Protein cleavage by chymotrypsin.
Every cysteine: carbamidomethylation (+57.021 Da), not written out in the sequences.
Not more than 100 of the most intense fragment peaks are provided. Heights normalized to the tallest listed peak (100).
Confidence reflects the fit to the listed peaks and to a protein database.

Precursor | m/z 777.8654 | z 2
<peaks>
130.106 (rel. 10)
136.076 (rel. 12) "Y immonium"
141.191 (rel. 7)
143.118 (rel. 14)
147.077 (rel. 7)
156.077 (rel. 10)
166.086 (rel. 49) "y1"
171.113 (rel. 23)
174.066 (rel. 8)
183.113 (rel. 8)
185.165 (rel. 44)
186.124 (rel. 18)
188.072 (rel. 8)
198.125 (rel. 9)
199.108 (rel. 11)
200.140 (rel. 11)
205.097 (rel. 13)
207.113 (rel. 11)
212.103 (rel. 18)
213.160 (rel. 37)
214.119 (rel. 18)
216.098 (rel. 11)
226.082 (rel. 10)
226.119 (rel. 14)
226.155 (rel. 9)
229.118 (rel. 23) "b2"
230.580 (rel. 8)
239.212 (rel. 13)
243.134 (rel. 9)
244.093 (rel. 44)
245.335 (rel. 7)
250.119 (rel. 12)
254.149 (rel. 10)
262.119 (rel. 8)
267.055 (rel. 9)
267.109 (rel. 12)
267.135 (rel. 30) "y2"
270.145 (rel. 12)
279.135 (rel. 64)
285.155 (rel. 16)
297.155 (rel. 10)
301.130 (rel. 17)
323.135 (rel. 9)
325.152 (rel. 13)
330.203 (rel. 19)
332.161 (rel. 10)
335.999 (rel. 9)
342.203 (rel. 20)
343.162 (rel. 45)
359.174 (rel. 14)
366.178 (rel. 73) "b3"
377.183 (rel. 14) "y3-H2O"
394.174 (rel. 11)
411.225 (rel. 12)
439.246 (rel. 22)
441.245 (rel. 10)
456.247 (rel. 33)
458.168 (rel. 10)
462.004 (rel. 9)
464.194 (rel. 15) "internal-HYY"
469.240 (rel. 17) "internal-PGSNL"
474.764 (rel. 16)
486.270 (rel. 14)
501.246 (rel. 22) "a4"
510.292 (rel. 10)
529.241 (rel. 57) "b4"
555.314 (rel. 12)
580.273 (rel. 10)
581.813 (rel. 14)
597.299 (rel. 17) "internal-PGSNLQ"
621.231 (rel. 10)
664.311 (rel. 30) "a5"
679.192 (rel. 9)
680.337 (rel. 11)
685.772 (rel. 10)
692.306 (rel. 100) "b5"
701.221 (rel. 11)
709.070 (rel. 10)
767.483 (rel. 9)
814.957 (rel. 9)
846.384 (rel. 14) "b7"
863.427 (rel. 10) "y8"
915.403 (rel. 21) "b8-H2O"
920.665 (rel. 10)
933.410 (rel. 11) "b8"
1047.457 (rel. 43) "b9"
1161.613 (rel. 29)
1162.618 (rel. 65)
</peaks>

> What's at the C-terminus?
F, that is, phenylalanine.

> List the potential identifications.
VEHYYPGSNLQTF
How sure: 0.99

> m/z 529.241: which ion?
m/z 529.241 is assigned as b4, that is, the first 4 residues (VEHY), charge 1+.

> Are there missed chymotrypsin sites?
The peptide has 2, after Y4 and L10.

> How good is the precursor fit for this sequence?
From the calculated m/z, 777.8648, an error of +0.8 ppm follows.

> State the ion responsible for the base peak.
Ion: b5. m/z: 692.306. Corresponds to the first 5 residues (VEHYY), charge 1+.